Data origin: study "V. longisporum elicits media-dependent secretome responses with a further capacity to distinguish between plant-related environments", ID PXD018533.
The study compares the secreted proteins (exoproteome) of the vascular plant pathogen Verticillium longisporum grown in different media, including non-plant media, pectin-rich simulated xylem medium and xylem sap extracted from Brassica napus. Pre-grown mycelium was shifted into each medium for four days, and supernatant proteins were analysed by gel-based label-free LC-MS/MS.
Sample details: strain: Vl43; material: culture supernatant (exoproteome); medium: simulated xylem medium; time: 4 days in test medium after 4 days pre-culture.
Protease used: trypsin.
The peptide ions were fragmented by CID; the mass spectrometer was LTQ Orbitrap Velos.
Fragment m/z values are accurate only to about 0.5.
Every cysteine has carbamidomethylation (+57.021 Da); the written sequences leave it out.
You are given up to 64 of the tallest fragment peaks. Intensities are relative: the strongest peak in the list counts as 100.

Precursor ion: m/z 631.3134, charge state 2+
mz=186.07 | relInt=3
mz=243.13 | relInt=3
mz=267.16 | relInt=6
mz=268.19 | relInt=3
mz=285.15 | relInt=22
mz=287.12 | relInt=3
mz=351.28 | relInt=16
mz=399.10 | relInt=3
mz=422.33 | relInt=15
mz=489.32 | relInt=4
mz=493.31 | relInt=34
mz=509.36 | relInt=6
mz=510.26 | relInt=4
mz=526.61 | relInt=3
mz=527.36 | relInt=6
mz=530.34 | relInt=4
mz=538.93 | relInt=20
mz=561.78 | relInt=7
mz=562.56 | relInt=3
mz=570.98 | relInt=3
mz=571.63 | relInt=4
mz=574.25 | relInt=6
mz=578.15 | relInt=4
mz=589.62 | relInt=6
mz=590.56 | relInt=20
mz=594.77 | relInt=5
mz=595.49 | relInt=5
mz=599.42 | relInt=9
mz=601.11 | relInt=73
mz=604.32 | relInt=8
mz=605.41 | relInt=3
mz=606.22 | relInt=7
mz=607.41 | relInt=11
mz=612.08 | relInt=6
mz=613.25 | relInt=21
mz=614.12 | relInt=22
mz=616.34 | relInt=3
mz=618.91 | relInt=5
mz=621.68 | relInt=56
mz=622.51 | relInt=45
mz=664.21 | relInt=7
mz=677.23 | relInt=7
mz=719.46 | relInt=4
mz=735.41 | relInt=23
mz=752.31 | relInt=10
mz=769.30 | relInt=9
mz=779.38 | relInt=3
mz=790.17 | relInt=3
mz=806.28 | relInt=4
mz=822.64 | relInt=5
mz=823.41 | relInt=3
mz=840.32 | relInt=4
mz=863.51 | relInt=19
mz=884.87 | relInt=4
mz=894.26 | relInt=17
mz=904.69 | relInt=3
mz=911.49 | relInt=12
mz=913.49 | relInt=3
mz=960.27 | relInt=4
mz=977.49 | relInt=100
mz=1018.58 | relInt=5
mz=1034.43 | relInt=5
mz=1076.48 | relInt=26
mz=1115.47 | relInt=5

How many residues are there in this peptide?
Residue count: 12.

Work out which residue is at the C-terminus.
Lysine, K.

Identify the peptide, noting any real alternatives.
NAVNQLEAAGM[+15.9949]K (0.99)

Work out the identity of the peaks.
186.07: b2, 267.16: b3-H2O, 285.15: b3, 351.28: y3, 399.10: b4, 422.33: y4, 489.32: y9^2, 493.31: y5, 509.36: b5-H2O, 527.36: b5, 538.93: y10^2, 604.32: y6-H2O, 605.41: y6-H2O iso1, 735.41: y7, 752.31: b7-NH3, 769.30: b7, 840.32: b8, 863.51: y8, 911.49: b9, 977.49: y9, 1076.48: y10, 1115.47: b11

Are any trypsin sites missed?
None present.

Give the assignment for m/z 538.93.
The signal at m/z 538.93 corresponds to y10^2, namely the last 10 residues (VNQLEAAGMK), charge 2+.

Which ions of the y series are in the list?
y3, y4, y5, y7, y8, y9 and y10.